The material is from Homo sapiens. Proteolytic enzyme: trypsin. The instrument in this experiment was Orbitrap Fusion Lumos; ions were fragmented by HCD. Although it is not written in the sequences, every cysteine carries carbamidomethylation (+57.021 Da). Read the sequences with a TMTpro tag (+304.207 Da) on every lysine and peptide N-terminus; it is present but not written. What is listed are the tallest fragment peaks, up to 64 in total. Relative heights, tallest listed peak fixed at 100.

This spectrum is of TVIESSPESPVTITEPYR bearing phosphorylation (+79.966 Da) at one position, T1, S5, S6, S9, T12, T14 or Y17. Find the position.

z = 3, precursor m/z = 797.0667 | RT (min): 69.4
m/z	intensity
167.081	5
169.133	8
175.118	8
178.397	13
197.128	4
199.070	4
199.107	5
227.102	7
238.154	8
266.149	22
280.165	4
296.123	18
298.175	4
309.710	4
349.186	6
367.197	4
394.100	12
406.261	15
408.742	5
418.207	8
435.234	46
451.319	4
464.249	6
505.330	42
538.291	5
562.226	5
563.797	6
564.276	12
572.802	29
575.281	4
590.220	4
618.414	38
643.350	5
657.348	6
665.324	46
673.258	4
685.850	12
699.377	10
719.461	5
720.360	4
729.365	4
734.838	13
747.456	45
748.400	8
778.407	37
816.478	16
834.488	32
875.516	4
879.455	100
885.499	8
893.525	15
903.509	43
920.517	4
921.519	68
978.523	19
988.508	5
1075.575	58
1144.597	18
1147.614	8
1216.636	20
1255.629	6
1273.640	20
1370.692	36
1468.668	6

Putting the modification on S9 matches y(12)++ at 734.838, b(6) at 921.519 and b(8) at 1147.614; putting it on S6 does not. Placement on S9 fits y(7) at 879.455, y(8) at 978.523 and y(9) at 1075.575; placement on T12 does not. Agreement with y(12)++ at 734.838, b(5) at 834.488 and b(6) at 921.519 is found for S9 but not for S5. S9 bears the modification, and the peptide is TVIESSPES(ph)PVTITEPYR.

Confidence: 0.99
Matched peaks:
169.13,PV-CO internal
175.12,y(1)
197.13,PV internal
199.11,PE-CO internal
227.10,PE internal
280.17,PVT-H2O internal
298.18,PVT internal
394.10,PES(ph) internal
406.26,b(1)
418.21,y(3)-NH3
435.23,y(3)
505.33,b(2)
538.29,y(9)++
564.28,y(4)
572.80,y(10)-H3PO4++
590.22,PES(ph)PV internal
618.41,b(3)
665.32,y(5)
685.85,y(12)-H3PO4++
719.46,a(4)
729.37,y(13)-H3PO4++
734.84,y(12)++
747.46,b(4)
778.41,y(6)
816.48,b(5)-H2O
834.49,b(5)
879.46,y(7)
893.53,a(6)
903.51,b(6)-H2O
921.52,b(6)
978.52,y(8)
1075.58,y(9)
1144.60,y(10)-H3PO4
1147.61,b(8)
1216.64,b(9)-H3PO4
1273.64,y(11)-H3PO4
1370.69,y(12)-H3PO4
1468.67,y(12)